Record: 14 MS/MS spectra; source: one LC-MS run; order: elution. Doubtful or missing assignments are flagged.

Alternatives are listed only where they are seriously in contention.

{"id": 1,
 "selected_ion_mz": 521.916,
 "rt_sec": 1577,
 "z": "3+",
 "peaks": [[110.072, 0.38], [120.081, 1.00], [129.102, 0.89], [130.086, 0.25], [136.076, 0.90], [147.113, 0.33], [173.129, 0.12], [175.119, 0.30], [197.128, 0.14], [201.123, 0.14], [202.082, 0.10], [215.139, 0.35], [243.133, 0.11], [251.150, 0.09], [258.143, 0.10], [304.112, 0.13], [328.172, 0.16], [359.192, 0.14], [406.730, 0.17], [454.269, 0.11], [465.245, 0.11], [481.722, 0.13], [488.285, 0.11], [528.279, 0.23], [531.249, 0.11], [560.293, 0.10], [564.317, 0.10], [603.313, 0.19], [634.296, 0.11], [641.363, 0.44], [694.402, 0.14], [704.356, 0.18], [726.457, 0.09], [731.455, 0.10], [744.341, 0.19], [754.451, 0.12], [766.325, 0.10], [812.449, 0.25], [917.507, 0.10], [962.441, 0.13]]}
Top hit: HLVDVAYTEEEMK
ID confidence: probable
Next best: none
Formula: C68H106N16O24S
Residues the ladder does not order: H1-L2, V3-D4, A6-Y7, T8-M12
Annotation:
| m/z | ion |
|---|---|
| 147.113 | y1 |
| 766.325 | y6 |
| 251.150 | b2 |
| 465.245 | b4 |
| 564.317 | b5 |
| 129.102 | y1-H2O |
| 130.086 | y1-NH3 |
| 110.072 | immonium H |
| 136.076 | immonium Y |

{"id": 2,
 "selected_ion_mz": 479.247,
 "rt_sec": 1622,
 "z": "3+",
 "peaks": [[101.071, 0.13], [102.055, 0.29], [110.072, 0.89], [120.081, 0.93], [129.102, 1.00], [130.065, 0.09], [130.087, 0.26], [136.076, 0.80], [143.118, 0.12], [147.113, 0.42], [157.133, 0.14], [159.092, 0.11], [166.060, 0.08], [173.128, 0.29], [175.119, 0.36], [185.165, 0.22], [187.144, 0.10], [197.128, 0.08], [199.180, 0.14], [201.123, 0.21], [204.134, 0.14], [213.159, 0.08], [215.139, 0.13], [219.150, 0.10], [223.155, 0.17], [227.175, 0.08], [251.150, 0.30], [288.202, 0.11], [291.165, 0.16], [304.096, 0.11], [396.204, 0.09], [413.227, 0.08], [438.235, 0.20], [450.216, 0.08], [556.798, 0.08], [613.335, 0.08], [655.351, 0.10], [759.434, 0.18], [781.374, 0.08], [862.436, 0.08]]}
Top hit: KFHLEEDVFSGK
ID confidence: secure
Next best: none
Formula: C66H98N16O20
Residues the ladder does not order: K1-H3, L4-E5, E6-D7
Annotation:
| m/z | ion |
|---|---|
| 147.113 | y1 |
| 204.134 | y2 |
| 291.165 | y3 |
| 438.235 | y4 |
| 781.374 | y7 |
| 413.227 | b3 |
| 655.351 | b5 |
| 450.216 | b7(2+) |
| 129.102 | y1-H2O |
| 130.087 | y1-NH3 |
| 396.204 | b3-NH3 |
| 102.055 | immonium E |
| 110.072 | immonium H |
| 120.081 | immonium F |

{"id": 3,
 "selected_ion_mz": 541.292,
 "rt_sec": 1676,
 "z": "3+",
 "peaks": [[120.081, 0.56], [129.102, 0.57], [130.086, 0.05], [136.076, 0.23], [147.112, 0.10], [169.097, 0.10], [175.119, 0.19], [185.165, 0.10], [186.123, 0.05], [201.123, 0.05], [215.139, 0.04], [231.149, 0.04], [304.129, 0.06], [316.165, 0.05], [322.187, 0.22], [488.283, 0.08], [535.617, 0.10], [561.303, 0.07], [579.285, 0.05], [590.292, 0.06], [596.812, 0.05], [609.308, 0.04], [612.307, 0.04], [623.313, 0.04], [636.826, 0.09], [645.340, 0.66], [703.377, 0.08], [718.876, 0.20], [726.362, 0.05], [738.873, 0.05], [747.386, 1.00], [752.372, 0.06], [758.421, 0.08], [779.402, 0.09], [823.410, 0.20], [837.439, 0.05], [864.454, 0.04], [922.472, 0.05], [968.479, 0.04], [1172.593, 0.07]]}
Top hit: KGFPNRVPFQEFR
ID confidence: secure
Next best: none
Formula: C76H112N22O18
Residues the ladder does not order: N5-R6, Q10-E11
Annotation:
| m/z | ion |
|---|---|
| 175.119 | y1 |
| 322.187 | y2 |
| 579.285 | y4 |
| 726.362 | y5 |
| 823.410 | y6 |
| 922.472 | y7 |
| 596.812 | y9(2+) |
| 645.340 | y10(2+) |
| 718.876 | y11(2+) |
| 747.386 | y12(2+) |
| 186.123 | b2 |
| 636.826 | y10-NH3(2+) |
| 738.873 | y12-NH3(2+) |
| 169.097 | b2-NH3 |
| 316.165 | b3-NH3 |
| 535.617 | precursor-NH3(3+) |
| 120.081 | immonium F |

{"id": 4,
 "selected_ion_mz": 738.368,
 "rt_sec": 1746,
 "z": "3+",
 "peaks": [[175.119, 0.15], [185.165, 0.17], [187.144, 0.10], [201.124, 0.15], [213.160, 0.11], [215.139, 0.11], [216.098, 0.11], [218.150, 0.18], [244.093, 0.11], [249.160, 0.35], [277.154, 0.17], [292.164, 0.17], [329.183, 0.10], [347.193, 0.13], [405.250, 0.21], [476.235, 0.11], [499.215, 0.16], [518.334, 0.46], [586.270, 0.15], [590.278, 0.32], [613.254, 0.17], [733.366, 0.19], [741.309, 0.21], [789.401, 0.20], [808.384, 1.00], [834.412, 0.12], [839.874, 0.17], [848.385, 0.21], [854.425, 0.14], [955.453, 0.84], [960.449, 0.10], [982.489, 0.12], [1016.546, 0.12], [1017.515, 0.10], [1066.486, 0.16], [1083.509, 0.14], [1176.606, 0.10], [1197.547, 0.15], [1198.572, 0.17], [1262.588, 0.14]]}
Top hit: IYKIPAGSGENQFAFNEEAK
ID confidence: secure
Next best: none
Formula: C100H149N25O32
Residues the ladder does not order: I1-Y2, P5-E10, A14-F15, A19-K20
Annotation:
| m/z | ion |
|---|---|
| 218.150 | y2 |
| 347.193 | y3 |
| 476.235 | y4 |
| 590.278 | y5 |
| 808.384 | y7 |
| 955.453 | y8 |
| 1083.509 | y9 |
| 1197.547 | y10 |
| 848.385 | y16(2+) |
| 277.154 | b2 |
| 405.250 | b3 |
| 518.334 | b4 |
| 1016.546 | b10 |
| 201.124 | y2-NH3 |
| 329.183 | y3-H2O |
| 1066.486 | y9-NH3 |
| 839.874 | y16-NH3(2+) |
| 249.160 | a2 |
| 216.098 | internal AGS |
| 244.093 | internal EN |
| 292.164 | internal YK |
| 499.215 | internal PAGSGE |

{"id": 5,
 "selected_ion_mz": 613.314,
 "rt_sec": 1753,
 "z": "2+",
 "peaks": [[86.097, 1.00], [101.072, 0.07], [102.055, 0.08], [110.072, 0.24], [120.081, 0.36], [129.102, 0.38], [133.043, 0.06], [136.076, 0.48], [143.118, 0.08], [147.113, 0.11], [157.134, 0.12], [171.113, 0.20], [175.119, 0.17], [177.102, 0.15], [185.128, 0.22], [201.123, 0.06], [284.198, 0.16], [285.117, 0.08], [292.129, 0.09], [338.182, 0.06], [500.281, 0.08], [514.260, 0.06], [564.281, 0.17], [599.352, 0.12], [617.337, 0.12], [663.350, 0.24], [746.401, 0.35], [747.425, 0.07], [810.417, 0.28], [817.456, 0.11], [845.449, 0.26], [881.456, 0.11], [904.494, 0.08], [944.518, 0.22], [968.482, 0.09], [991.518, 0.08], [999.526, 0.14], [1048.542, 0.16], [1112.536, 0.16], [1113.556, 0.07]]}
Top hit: IGSSAFVEM(+15.99)IR
ID confidence: secure
Next best: none
Formula: C53H88N14O17S
Residues the ladder does not order: E8-I10
Annotation:
| m/z | ion |
|---|---|
| 175.119 | y1 |
| 564.281 | y4 |
| 663.350 | y5 |
| 810.417 | y6 |
| 881.456 | y7 |
| 968.482 | y8 |
| 1112.536 | y10 |
| 171.113 | b2 |
| 500.281 | y4-CH4SO |
| 599.352 | y5-CH4SO |
| 817.456 | y7-CH4SO |
| 904.494 | y8-CH4SO |
| 991.518 | y9-CH4SO |
| 1048.542 | y10-CH4SO |
| 143.118 | a2 |
| 86.097 | immonium L/I |
| 102.055 | immonium E |
| 120.081 | immonium F |

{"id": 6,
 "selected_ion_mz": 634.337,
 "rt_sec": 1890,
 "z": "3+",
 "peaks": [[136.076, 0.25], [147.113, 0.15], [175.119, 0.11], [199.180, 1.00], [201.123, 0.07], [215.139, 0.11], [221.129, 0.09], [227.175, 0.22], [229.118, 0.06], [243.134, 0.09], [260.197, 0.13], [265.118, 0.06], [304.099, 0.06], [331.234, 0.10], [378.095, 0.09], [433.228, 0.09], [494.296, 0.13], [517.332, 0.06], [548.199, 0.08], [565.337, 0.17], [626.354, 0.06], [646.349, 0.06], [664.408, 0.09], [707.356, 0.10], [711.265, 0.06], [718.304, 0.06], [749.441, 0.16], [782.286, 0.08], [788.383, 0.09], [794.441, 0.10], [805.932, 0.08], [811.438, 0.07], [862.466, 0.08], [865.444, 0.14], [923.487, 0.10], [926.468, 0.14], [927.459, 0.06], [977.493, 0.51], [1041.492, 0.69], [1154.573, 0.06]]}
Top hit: HKIIEEDIENYASVIK
ID confidence: probable
Next best: none
Formula: C85H137N21O28
Residues the ladder does not order: H1-D7, N10-Y11, A12-V14
Annotation:
| m/z | ion |
|---|---|
| 147.113 | y1 |
| 260.197 | y2 |
| 517.332 | y5 |
| 794.441 | y7 |
| 923.487 | y8 |
| 865.444 | b7 |
| 433.228 | b7(2+) |
| 215.139 | y4-NH3(2+) |
| 136.076 | immonium Y |

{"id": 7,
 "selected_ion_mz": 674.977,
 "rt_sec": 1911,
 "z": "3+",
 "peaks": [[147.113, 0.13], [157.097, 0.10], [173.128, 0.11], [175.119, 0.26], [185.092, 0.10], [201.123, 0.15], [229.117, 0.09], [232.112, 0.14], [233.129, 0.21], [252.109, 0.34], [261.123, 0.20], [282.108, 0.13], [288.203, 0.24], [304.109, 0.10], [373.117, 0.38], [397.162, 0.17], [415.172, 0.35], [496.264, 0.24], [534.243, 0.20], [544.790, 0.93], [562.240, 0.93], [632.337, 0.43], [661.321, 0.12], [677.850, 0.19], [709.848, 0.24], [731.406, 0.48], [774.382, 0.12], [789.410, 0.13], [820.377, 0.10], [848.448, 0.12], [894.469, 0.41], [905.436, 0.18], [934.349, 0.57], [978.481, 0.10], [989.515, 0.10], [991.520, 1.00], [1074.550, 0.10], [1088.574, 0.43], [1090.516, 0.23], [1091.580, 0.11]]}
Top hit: HNYFPC(+57.02)DPPYVTDELR
ID confidence: probable
Next best: none
Formula: C91H127N23O28S
Residues the ladder does not order: H1-N2, P5-D7, P8-E14
Annotation:
| m/z | ion |
|---|---|
| 175.119 | y1 |
| 288.203 | y2 |
| 252.109 | b2 |
| 415.172 | b3 |
| 562.240 | b4 |
| 934.349 | b7 |
| 397.162 | b3-H2O |
| 534.243 | a4 |
| 373.117 | internal PC(+57.02)D |

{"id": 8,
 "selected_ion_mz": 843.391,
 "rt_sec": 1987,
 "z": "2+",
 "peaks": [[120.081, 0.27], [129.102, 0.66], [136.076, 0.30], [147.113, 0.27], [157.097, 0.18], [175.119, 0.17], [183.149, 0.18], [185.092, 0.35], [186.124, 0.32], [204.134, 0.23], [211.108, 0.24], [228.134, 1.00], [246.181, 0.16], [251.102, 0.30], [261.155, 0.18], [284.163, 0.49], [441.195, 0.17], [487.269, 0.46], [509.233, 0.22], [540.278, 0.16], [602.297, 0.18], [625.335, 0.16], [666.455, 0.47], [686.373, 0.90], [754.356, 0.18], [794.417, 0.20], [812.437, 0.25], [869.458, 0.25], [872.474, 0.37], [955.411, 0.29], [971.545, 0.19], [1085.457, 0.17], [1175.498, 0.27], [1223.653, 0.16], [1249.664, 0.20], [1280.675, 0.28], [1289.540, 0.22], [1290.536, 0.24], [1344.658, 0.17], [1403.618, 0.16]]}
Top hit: SPVLNGYGC(+57.02)FC(+57.02)GLGGK
ID confidence: secure
Next best: none
Formula: C73H112N20O22S2
Residues the ladder does not order: S1-P2, G6-Y7, G8-L13
Annotation:
| m/z | ion |
|---|---|
| 147.113 | y1 |
| 204.134 | y2 |
| 261.155 | y3 |
| 955.411 | y9 |
| 1175.498 | y11 |
| 1289.540 | y12 |
| 185.092 | b2 |
| 284.163 | b3 |
| 129.102 | y1-H2O |
| 186.124 | y2-H2O |
| 157.097 | a2 |
| 228.134 | internal GLG |
| 120.081 | immonium F |
| 136.076 | immonium Y |
| 1290.536 | y12 isotope |

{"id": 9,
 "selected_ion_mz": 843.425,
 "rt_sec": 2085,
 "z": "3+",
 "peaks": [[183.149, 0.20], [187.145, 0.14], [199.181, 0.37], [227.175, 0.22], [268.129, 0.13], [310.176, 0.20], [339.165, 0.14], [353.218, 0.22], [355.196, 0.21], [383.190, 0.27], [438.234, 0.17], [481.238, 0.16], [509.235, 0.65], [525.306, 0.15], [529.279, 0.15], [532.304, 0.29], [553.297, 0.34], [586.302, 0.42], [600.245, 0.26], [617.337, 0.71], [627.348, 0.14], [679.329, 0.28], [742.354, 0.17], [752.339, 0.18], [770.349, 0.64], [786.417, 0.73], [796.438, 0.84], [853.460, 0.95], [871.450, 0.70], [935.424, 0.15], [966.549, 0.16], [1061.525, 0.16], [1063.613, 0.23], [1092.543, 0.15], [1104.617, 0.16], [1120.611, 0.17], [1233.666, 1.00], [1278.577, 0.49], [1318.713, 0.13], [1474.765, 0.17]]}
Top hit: LLAAGVHLGASNVDFQM(+15.99)ESYVYK
ID confidence: uncertain
Next best: none
Annotation:
| m/z | ion |
|---|---|
| 310.176 | y2 |
| 935.424 | y7 |
| 227.175 | b2 |
| 1104.617 | b12 |
| 1318.713 | b14 |
| 199.181 | a2 |

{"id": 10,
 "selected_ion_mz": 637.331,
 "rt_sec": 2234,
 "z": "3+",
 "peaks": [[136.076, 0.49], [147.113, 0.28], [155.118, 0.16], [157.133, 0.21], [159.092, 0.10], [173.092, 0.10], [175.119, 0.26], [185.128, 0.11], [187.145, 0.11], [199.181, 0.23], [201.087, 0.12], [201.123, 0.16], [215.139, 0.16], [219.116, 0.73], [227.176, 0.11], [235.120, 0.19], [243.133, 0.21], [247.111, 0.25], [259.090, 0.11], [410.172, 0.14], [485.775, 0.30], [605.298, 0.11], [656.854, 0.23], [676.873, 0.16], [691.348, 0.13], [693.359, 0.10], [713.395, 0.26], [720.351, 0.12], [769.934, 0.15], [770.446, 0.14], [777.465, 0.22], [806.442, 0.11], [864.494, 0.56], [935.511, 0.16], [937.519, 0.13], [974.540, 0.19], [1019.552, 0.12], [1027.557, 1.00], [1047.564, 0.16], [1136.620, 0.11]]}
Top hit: ALTNAIEEMGFETSLKR
ID confidence: favoured
Next best: none
Annotation:
| m/z | ion |
|---|---|
| 175.119 | y1 |
| 937.519 | y8 |
| 720.351 | y12(2+) |
| 185.128 | b2 |
| 713.395 | b7 |
| 157.133 | a2 |

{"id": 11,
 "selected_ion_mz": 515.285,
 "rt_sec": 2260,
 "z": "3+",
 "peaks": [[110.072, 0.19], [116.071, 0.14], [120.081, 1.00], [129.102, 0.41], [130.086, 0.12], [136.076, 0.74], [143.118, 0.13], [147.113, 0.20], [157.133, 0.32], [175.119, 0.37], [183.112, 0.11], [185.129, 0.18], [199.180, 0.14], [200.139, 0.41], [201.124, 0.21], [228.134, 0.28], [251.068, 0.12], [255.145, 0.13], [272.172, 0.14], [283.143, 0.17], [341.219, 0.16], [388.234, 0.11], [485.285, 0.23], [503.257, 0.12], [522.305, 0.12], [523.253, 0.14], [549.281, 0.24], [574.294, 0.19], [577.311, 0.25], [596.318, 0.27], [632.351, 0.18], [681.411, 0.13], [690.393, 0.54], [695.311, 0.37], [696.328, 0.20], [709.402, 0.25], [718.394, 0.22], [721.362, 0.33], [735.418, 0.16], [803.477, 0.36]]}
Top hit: DRPINLLFADVNR at M+1
ID confidence: probable
Next best: none
Formula: C68H111N21O20
Residues the ladder does not order: D1-N5, V11-N12
Annotation:
| m/z | ion |
|---|---|
| 175.119 | y1 |
| 388.234 | y3 |
| 503.257 | y4 |
| 574.294 | y5 |
| 721.362 | y6 |
| 596.318 | b5 |
| 709.402 | b6 |
| 485.285 | b8(2+) |
| 681.411 | a6 |
| 341.219 | internal INL |
| 120.081 | immonium F |

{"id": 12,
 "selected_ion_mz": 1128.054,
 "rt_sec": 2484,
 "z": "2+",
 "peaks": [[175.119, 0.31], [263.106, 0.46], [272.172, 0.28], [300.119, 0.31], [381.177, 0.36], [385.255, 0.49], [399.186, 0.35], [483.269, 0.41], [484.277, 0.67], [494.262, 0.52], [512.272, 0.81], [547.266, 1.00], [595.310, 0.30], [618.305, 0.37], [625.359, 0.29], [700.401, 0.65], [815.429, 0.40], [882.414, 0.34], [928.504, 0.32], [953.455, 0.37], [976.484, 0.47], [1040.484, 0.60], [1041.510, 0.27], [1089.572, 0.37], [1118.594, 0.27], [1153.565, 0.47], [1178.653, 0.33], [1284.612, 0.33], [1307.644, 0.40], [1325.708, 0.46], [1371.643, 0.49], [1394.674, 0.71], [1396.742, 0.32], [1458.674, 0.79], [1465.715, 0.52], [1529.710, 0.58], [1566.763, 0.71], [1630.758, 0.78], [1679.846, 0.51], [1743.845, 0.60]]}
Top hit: LPDSVLTASSMLSATYAPGM(+15.99)AR
ID confidence: uncertain
Next best: IPDSVLTASSMLSATYAPGM(+15.99)AR (uncertain)
The I/L forms fit the peaks equally well.
Annotation (top candidate):
| m/z | ion |
|---|---|
| 175.119 | y1 |
| 547.266 | y5 |
| 618.305 | y6 |
| 882.414 | y8 |
| 953.455 | y9 |
| 1040.484 | y10 |
| 1153.565 | y11 |
| 1284.612 | y12 |
| 1371.643 | y13 |
| 1458.674 | y14 |
| 1529.710 | y15 |
| 1630.758 | y16 |
| 1743.845 | y17 |
| 512.272 | b5 |
| 625.359 | b6 |
| 483.269 | y5-CH4SO |
| 976.484 | y10-CH4SO |
| 1089.572 | y11-CH4SO |
| 1307.644 | y13-CH4SO |
| 1394.674 | y14-CH4SO |
| 1465.715 | y15-CH4SO |
| 1566.763 | y16-CH4SO |
| 1679.846 | y17-CH4SO |
| 494.262 | b5-H2O |
| 484.277 | a5 |
| 300.119 | internal PDS |
| 399.186 | internal PDSV |

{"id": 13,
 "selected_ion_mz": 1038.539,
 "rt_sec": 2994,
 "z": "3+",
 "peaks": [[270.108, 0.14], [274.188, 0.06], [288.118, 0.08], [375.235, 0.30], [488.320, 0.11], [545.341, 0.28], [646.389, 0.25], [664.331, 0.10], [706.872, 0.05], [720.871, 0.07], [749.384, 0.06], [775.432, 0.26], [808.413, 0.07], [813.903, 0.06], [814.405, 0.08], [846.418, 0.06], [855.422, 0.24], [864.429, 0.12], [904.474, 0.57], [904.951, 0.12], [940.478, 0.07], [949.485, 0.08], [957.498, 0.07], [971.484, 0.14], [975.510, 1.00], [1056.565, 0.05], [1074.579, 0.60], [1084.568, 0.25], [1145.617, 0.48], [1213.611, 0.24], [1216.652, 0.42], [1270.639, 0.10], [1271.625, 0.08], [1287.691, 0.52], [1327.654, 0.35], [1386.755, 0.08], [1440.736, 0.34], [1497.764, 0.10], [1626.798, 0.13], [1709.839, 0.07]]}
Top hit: ILTVEDHYIEGGIGETVAAAVAEETGITVR
ID confidence: secure
Next best: none
Formula: C136H221N35O48
Residues the ladder does not order: I1-H7, V29-R30
Annotation:
| m/z | ion |
|---|---|
| 274.188 | y2 |
| 375.235 | y3 |
| 488.320 | y4 |
| 545.341 | y5 |
| 646.389 | y6 |
| 775.432 | y7 |
| 904.474 | y8 |
| 975.510 | y9 |
| 1074.579 | y10 |
| 1145.617 | y11 |
| 1216.652 | y12 |
| 1287.691 | y13 |
| 1386.755 | y14 |
| 808.413 | b7 |
| 971.484 | b8 |
| 1084.568 | b9 |
| 1213.611 | b10 |
| 1270.639 | b11 |
| 1327.654 | b12 |
| 664.331 | b12(2+) |
| 1440.736 | b13 |
| 720.871 | b13(2+) |
| 1497.764 | b14 |
| 749.384 | b14(2+) |
| 1626.798 | b15 |
| 813.903 | b15(2+) |
| 864.429 | b16(2+) |
| 949.485 | b18(2+) |
| 957.498 | y9-H2O |
| 1056.565 | y10-H2O |
| 1709.839 | b16-H2O |
| 855.422 | b16-H2O(2+) |
| 904.951 | b17-H2O(2+) |
| 940.478 | b18-H2O(2+) |
| 270.108 | internal GET-H2O |
| 288.118 | internal GET |
| 814.405 | b15(2+) isotope |

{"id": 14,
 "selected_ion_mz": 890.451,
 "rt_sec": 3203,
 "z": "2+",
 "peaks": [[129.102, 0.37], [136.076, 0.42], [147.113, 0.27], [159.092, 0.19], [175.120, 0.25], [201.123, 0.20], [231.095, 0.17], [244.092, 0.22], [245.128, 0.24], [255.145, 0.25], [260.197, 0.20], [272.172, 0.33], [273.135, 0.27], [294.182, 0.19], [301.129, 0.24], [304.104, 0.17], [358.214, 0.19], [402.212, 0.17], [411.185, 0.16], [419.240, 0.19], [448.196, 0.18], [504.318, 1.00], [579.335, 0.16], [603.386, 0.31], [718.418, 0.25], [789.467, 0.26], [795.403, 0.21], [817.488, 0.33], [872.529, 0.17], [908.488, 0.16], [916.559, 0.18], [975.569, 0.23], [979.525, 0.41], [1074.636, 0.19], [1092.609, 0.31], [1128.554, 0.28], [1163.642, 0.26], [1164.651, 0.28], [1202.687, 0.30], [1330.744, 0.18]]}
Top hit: (-17.03)-QLADQLGLEFFETSAK
ID confidence: uncertain
Next best: GESGAATNYISRNQALK (outside chance)
Different peptides fit this precursor.
Annotation (top candidate):
| m/z | ion |
|---|---|
| 147.113 | y1 |
| 1128.554 | y10 |
| 411.185 | b4 |
| 129.102 | y1-H2O |
| 201.123 | y2-NH3 |

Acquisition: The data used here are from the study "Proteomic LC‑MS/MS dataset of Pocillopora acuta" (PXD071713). Organism of origin: Pocillopora acuta. Pools of 10 larvae extracted with TFA and neutralised with Tris, reduced (TCEP), alkylated (chloroacetamide), trypsin-digested and C18-desalted. NanoLC on CSH C18 with a 45 min gradient, Q Exactive HF, positive ESI, Top20 DDA. Digest: trypsin. Mass spectrometer Q Exactive HF, fragmentation HCD.